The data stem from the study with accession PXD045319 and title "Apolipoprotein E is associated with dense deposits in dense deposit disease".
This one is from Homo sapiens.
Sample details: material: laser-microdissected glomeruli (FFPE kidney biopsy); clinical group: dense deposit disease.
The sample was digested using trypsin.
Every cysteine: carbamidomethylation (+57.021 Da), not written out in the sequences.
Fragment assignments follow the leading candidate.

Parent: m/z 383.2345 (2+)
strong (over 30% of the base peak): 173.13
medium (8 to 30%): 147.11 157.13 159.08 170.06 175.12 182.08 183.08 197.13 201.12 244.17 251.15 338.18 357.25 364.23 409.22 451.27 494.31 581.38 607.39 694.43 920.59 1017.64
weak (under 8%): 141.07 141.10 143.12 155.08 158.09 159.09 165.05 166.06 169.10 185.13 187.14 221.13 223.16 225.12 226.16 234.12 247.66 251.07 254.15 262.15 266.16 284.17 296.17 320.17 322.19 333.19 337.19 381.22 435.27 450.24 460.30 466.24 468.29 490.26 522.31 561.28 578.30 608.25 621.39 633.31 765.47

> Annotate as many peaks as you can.
y1 +K at 147.11; y2 +P at 244.17; y3 +L at 357.25; b2 +LH at 251.15; b4 +GT at 409.22; b5 +L at 522.31; y2-H2O at 226.16; a2 at 223.16; a4 at 381.22; a5 at 494.31

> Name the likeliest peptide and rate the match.
LHGTLPK
How sure: 0.95
Also possible: nothing close

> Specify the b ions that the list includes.
b2, b4 and b5.